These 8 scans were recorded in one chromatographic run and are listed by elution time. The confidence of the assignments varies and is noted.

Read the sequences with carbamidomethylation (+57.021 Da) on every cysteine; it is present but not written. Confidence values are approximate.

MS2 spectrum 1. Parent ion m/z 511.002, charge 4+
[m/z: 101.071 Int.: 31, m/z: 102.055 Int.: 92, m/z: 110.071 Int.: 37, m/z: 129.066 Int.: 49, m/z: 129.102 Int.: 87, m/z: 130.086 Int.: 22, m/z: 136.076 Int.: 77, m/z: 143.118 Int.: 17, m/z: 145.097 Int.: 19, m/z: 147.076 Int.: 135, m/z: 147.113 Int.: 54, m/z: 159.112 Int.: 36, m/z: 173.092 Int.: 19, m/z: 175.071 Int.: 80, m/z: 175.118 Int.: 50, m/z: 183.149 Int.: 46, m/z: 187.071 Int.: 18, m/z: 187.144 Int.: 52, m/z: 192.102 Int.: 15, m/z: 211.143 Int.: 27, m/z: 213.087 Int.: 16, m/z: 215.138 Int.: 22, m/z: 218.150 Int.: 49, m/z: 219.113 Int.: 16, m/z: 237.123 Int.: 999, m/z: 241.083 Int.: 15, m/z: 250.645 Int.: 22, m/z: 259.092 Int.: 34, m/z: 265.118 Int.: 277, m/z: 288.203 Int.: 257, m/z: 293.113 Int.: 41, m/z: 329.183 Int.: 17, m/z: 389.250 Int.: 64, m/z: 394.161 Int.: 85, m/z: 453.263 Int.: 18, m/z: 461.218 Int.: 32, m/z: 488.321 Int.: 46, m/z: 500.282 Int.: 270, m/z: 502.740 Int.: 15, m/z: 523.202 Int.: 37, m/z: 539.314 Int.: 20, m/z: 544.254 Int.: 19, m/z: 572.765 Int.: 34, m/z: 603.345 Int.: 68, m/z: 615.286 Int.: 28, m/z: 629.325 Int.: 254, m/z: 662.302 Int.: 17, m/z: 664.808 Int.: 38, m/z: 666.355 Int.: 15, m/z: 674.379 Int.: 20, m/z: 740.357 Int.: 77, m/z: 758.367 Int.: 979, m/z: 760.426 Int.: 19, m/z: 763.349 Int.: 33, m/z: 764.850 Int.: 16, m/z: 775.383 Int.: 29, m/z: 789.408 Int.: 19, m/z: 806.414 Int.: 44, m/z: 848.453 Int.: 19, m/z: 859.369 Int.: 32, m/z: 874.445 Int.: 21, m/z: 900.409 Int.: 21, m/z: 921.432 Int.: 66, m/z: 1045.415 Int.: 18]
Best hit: SSPLKAEPSPFHEASEEAK
Reliability: highly likely, 90%
Elemental formula: C89H137N23O32
Backbone bonds with an ion: 8 of 18
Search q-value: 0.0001
Precursor neutral mass: 2039.979 Da
Order not fixed by the main ion series: P3-K5, A6-E7, P8-S9, P10-F11, E13-E17
Matched peaks:
147.11	y1+
218.15	y2+
763.35	y7+
900.41	y8+
572.77	y10++
664.81	y12++
764.85	y14++
175.07	b2+
129.10	y1-H2O+
130.09	y1-NH3+
329.18	y3-H2O+
147.08	a2+
102.06	Imm-E
110.07	Imm-H
Likely interfering peptide: TYEEPDLR, 2+, precursor 511.74. Ions: y1+ 175.12, b2+ 265.12, y2+ 288.20, b3+ 394.16, y4+ 500.28, b4+ 523.20, y5+ 629.33, y6+ 758.37, y7+ 921.43

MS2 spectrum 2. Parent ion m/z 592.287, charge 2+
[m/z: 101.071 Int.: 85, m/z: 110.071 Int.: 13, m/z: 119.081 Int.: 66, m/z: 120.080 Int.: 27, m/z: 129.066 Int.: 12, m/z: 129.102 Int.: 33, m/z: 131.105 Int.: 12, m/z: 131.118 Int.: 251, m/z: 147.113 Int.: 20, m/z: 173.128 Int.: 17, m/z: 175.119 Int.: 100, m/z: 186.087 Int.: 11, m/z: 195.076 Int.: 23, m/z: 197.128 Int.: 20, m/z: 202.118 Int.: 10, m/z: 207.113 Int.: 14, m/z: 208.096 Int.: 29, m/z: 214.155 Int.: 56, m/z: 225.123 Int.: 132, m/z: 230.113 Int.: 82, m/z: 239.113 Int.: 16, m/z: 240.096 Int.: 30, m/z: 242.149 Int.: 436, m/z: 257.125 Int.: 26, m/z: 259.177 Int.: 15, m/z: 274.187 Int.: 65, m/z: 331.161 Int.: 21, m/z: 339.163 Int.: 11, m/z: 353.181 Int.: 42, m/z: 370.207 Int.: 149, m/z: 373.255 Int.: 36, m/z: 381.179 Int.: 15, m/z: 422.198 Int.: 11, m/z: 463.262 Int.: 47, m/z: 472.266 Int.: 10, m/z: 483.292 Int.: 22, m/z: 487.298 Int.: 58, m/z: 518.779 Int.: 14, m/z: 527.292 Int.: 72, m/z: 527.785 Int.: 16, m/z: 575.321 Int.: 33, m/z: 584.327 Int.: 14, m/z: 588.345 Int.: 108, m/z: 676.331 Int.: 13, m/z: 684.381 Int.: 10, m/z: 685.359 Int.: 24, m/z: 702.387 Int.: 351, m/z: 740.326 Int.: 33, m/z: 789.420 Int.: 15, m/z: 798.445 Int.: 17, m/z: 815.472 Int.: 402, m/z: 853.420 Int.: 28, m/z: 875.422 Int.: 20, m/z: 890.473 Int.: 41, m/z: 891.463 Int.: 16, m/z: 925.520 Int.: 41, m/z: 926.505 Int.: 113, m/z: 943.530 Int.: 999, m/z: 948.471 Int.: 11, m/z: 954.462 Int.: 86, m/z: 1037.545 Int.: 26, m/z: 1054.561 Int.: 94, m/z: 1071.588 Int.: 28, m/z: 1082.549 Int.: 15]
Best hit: TQTLMEVSM(ox)K
Reliability: more likely than not, 80%
Close rivals: TQTLM(ox)EVSMK, less likely, 10%
These differ only in where the modification sits.
Precursor neutral mass: 1182.559 Da
Matched peaks for the first candidate:
147.11	y1+
381.18	y3+
740.33	y6+
853.42	y7+
954.46	y8+
230.11	b2+
331.16	b3+
129.10	y1-H2O+
676.33	y6-CH4SO+
789.42	y7-CH4SO+
202.12	a2+
101.07	Imm-Q

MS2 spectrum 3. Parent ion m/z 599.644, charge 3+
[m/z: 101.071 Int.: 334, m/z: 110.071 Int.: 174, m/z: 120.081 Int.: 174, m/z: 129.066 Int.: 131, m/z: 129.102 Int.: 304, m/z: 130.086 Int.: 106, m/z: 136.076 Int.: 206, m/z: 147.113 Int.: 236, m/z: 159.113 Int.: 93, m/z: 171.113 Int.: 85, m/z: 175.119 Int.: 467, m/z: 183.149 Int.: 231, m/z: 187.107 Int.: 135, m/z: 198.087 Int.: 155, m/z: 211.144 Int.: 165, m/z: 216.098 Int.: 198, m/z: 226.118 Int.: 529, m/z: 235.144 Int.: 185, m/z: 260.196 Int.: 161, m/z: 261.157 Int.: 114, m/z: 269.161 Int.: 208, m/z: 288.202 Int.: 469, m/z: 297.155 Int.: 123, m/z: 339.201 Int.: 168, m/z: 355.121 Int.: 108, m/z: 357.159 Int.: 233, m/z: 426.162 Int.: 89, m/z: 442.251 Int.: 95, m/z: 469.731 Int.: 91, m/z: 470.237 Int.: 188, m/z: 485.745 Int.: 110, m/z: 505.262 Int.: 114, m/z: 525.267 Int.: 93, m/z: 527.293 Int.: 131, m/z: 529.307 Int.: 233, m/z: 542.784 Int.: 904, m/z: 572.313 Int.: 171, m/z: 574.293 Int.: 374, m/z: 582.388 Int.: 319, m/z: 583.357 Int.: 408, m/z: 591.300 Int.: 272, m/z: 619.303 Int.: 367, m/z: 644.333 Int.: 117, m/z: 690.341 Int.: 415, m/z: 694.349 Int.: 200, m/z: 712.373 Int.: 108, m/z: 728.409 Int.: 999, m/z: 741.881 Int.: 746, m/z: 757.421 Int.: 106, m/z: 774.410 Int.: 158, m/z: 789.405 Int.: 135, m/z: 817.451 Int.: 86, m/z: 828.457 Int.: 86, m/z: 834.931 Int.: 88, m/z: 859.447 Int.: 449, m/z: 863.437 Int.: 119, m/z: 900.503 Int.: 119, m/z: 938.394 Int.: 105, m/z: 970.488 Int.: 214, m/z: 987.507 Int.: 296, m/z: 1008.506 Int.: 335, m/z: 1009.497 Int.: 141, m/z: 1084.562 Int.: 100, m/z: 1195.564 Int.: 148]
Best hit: AGSVPRPEVDVASEDIR
Reliability: almost certain, 99%
Elemental formula: C75H125N23O28
Backbone bonds with an ion: 9 of 16
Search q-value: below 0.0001
Precursor neutral mass: 1795.910 Da
Order not fixed by the main ion series: P5-D10, S13-D15
Matched peaks:
175.12	y1+
288.20	y2+
619.30	y5+
690.34	y6+
789.41	y7+
741.88	y13++
834.93	y15++
863.44	y16++
129.07	b2+
216.10	b3+
1008.51	b10+
198.09	b3-H2O+
297.16	b4-H2O+
101.07	a2+
694.35	int PRPEVD
Likely interfering peptide: LPQMPAYHLK, 2+, precursor 599.33. Ions: y1+ 147.11, b2+ 211.14, y2+ 260.20, b3+ 339.20, y6+ 728.41, y7+ 859.45, y8+ 987.51, y9+ 1084.56

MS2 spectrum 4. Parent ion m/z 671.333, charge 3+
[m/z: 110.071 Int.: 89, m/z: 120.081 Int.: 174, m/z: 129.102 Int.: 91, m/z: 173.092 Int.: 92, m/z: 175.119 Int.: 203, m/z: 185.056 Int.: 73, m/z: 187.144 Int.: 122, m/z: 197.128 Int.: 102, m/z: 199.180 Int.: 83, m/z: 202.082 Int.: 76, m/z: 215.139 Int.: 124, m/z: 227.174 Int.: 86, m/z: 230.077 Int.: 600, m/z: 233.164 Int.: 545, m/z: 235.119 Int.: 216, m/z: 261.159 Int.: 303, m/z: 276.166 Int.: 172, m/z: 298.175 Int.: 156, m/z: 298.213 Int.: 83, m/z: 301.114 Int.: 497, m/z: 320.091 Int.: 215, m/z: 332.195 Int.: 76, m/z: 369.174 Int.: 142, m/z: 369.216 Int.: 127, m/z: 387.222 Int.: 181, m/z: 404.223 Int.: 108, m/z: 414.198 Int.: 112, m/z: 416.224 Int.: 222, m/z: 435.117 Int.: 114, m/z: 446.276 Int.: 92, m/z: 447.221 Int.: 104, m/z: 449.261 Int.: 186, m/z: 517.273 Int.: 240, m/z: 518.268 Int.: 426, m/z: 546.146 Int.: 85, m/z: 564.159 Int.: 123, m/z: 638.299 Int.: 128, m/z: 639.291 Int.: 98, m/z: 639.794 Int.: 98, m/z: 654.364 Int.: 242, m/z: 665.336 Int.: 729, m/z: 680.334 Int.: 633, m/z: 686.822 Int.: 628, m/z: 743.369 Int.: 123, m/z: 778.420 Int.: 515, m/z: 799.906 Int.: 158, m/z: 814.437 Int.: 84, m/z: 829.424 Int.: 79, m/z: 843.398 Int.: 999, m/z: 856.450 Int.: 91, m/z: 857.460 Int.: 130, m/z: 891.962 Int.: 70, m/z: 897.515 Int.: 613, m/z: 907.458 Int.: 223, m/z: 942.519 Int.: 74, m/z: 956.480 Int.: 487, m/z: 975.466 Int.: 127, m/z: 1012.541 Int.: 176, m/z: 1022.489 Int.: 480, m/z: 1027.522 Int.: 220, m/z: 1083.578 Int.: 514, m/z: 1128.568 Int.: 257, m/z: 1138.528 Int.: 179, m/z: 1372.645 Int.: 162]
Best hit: DNAILIPHYFSGNSHAAGK
Reliability: highly likely, 90%
Elemental formula: C90H134N26O27
Backbone bonds with an ion: 8 of 18
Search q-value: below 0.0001
Precursor neutral mass: 2010.977 Da
Order not fixed by the main ion series: D1-N2, F10-K19
Matched peaks:
975.47	y10+
1138.53	y11+
638.30	y12++
1372.65	y13+
686.82	y13++
743.37	y14++
799.91	y15++
856.45	y16++
891.96	y17++
230.08	b2+
301.11	b3+
414.20	b4+
129.10	y1-H2O+
857.46	b8-NH3+
202.08	a2+
665.34	p-H2O+++
298.21	int AIL
110.07	Imm-H
120.08	Imm-F
Likely interfering peptide: DGM(ox)DELFNQTR, 2+, precursor 671.29. Ions: y1+ 175.12, y2+ 276.17, b3+ 320.09, y3+ 404.22, b4+ 435.12, y4+ 518.27, b5+ 564.16, y6+ 778.42, y7+ 907.46, y8+ 1022.49

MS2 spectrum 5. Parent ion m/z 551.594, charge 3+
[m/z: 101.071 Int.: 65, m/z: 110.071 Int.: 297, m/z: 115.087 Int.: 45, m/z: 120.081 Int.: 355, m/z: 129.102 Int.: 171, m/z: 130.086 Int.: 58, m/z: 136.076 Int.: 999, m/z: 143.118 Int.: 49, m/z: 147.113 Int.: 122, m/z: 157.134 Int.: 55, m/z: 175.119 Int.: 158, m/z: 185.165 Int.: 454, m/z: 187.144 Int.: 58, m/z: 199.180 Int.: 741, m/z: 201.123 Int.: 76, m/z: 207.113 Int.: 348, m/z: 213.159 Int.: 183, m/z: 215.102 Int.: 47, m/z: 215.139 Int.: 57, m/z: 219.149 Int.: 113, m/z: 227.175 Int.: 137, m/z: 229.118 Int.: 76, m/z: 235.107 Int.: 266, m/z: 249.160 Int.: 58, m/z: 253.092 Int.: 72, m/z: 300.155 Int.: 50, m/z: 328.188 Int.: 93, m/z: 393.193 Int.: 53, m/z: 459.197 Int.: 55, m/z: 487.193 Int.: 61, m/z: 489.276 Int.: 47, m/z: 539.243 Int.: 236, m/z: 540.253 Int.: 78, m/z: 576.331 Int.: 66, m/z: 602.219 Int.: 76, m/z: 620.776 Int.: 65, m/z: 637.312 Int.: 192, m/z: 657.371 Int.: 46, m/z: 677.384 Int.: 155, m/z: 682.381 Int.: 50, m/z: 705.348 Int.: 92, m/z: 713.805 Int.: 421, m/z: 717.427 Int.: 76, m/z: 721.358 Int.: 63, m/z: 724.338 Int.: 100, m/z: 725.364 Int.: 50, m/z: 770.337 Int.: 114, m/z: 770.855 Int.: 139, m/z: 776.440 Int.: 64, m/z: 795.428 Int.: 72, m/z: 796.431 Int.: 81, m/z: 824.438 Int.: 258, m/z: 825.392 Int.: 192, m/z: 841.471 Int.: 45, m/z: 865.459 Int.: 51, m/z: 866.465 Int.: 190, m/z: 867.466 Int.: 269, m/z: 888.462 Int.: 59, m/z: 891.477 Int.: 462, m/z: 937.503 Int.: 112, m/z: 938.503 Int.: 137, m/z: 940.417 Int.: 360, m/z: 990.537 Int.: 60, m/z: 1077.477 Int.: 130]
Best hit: LIDAYHDTSPFSMR
Reliability: almost certain, 99%
Elemental formula: C73H109N19O23S
Backbone bonds with an ion: 9 of 13
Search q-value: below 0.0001
Protein: Hydroxylchloroatrazine ethylaminohydrolase (atzB, Q1M7H0)
Location: 193-206
Precursor neutral mass: 1651.760 Da
Order not fixed by the main ion series: D3-A4, P10-F11, S12-M13
Matched peaks:
175.12	y1+
393.19	y3+
637.31	y5+
724.34	y6+
825.39	y7+
940.42	y8+
1077.48	y9+
539.24	y9++
620.78	y10++
713.81	y12++
227.18	b2+
199.18	a2+
201.12	int ID-CO
207.11	int AY-CO
229.12	int ID
235.11	int AY
253.09	int HD
300.16	int IDA
487.19	int DAYH
110.07	Imm-H
120.08	Imm-F
136.08	Imm-Y

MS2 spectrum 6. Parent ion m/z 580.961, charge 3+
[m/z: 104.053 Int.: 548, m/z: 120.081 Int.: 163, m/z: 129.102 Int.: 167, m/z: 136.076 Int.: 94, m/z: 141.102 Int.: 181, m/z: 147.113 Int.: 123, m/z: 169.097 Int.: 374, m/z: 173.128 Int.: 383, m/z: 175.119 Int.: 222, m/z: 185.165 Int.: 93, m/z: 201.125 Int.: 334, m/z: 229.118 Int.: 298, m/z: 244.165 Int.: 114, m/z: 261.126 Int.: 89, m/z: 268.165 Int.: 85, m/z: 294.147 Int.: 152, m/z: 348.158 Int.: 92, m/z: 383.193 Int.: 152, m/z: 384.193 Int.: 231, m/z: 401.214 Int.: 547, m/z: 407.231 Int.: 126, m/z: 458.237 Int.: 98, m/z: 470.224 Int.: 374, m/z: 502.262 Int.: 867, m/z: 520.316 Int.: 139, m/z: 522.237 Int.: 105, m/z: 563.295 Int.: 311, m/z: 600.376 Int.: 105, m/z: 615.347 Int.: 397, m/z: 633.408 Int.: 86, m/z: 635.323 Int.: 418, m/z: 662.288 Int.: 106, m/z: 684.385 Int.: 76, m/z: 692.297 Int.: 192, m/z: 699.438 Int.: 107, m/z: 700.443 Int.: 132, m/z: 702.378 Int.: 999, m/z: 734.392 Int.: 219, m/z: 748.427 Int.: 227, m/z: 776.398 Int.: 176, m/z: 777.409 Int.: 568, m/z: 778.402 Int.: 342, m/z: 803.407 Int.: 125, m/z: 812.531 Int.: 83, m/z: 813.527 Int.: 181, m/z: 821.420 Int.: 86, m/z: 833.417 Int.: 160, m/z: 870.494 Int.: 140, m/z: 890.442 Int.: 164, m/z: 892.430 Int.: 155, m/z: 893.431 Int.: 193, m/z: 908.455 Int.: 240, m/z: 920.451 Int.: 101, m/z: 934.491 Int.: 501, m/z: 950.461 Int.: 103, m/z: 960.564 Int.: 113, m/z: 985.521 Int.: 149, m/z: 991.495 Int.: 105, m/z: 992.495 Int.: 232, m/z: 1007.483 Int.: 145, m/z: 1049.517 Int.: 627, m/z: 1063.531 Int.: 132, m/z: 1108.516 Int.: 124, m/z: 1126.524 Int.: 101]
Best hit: KFDMIVSSMSITPER
Reliability: almost certain, 99%
Elemental formula: C75H125N19O24S2
Backbone bonds with an ion: 10 of 14
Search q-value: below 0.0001
Precursor neutral mass: 1739.861 Da
Order not fixed by the main ion series: K1-M4, P13-E14
Matched peaks:
175.12	y1+
401.21	y3+
502.26	y4+
615.35	y5+
702.38	y6+
833.42	y7+
920.45	y8+
1007.48	y9+
522.24	b4+
635.32	b5+
734.39	b6+
821.42	b7+
908.46	b8+
1126.52	b10+
803.41	b7-H2O+
890.44	b8-H2O+
1108.52	b10-H2O+
173.13	int SI-CO
201.13	int SI
104.05	Imm-M
120.08	Imm-F
Likely interfering peptide: IDGEDLLIM(ox)K, 2+, precursor 581.81. Ions: y1+ 147.11, b2+ 229.12, y2+ 294.15, y3+ 407.23, y4+ 520.32, y6+ 748.43, y8+ 934.49, y9+ 1049.52

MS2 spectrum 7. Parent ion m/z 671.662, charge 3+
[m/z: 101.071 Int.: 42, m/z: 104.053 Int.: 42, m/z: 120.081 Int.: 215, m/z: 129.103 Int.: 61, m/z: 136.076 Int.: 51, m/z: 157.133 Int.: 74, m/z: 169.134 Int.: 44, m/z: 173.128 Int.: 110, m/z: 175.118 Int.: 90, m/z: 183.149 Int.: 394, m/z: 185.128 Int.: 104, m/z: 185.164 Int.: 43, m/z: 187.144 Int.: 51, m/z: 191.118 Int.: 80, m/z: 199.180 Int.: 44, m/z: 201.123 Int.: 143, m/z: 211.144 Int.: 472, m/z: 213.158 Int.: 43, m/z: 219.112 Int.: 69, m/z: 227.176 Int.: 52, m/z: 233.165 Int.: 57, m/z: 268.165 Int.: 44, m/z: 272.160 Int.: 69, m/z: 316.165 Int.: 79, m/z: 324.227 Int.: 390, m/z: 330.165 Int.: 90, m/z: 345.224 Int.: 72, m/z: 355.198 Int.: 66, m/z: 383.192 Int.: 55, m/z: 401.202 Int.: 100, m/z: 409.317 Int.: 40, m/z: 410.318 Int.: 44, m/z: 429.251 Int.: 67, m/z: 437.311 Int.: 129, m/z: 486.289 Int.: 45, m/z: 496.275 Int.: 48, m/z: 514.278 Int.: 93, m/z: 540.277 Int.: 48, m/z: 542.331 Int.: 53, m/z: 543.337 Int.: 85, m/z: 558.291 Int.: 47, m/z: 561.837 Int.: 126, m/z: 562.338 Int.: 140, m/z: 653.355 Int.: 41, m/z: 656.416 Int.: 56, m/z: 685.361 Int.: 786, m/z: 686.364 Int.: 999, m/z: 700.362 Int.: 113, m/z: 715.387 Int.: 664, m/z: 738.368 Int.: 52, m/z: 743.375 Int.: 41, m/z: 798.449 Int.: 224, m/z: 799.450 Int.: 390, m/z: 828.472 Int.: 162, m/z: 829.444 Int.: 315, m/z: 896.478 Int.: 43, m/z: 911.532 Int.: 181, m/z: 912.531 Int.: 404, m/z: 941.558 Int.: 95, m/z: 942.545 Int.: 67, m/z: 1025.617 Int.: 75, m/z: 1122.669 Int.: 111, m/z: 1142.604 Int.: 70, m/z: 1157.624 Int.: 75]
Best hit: IPEFQQLNSSMTVDEFK
Reliability: about even, 60%
Precursor neutral mass: 2011.964 Da
Matched peaks:
738.37	y6+
211.14	b2+
743.38	b6+
129.10	y1-H2O+
183.15	a2+
101.07	Imm-Q
104.05	Imm-M
120.08	Imm-F
Likely interfering peptide: FAPIILPGADVAR, 2+, precursor 670.39. Ions: y1+ 175.12, b2+ 219.11, b3+ 316.17, y3+ 345.22, b4+ 429.25, b5+ 542.33, y7+ 685.36, y8+ 798.45, y9+ 911.53

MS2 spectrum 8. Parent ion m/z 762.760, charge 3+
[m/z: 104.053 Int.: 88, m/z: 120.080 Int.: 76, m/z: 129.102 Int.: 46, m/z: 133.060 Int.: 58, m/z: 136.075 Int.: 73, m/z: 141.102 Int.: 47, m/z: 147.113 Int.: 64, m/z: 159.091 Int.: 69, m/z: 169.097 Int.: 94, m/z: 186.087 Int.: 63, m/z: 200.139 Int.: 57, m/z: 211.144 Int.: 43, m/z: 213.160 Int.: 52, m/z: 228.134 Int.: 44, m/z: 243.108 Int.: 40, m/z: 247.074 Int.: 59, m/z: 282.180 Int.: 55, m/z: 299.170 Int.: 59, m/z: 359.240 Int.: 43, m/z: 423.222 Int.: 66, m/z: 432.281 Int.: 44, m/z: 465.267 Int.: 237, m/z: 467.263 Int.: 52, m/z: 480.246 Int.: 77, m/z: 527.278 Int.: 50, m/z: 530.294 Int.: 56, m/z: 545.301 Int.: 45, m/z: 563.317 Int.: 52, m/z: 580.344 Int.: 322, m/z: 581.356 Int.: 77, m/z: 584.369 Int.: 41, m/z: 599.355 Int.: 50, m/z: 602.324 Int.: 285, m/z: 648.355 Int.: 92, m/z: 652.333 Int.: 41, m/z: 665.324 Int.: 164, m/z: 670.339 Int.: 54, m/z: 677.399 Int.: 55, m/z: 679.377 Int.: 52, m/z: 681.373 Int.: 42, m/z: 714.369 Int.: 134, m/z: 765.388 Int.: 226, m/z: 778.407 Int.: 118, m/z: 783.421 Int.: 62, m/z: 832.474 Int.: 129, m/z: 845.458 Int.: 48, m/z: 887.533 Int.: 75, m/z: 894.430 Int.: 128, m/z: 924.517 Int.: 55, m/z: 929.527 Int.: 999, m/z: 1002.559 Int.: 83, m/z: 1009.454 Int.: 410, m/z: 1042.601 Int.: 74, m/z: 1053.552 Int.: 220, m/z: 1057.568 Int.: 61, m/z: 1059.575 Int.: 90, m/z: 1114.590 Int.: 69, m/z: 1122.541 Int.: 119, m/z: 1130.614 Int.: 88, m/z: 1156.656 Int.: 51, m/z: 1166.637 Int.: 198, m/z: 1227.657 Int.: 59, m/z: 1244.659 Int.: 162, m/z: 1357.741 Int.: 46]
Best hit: APALNLPPLDGANLPALTDTAIK
Reliability: almost certain, 98%
Elemental formula: C103H172N26O32
Backbone bonds with an ion: 14 of 22
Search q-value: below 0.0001
Precursor neutral mass: 2285.258 Da
Order not fixed by the main ion series: A1-P2, A3-N5, P8-L9, A16-L17, T18-D19, T20-I22
Matched peaks:
147.11	y1+
432.28	y4+
648.36	y6+
832.47	y8+
929.53	y9+
465.27	y9++
1042.60	y10+
1156.66	y11+
169.10	b2+
467.26	b5+
580.34	b6+
677.40	b7+
887.53	b9+
1002.56	b10+
1059.58	b11+
1130.61	b12+
1244.66	b13+
1357.74	b14+
129.10	y1-H2O+
845.46	y17-NH3++
563.32	b6-NH3+
141.10	a2+
186.09	int AN
200.14	int LN-CO
211.14	int LP
228.13	int LN
243.11	int GAN
282.18	int PAL
299.17	int ALN
423.22	int PPLD
480.25	int PPLDG
Likely interfering peptide: SKGNVIDPLELIDEYGADALR, 3+, precursor 763.39. Ions: y3+ 359.24, y5+ 545.30, y6+ 602.32, y7+ 765.39, y8+ 894.43, b9+ 924.52, y9+ 1009.45, b10+ 1053.55, y10+ 1122.54, b11+ 1166.64

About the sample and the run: Digestion of the proteins employed trypsin. Instrument = Orbitrap Exploris 480; fragmentation = HCD.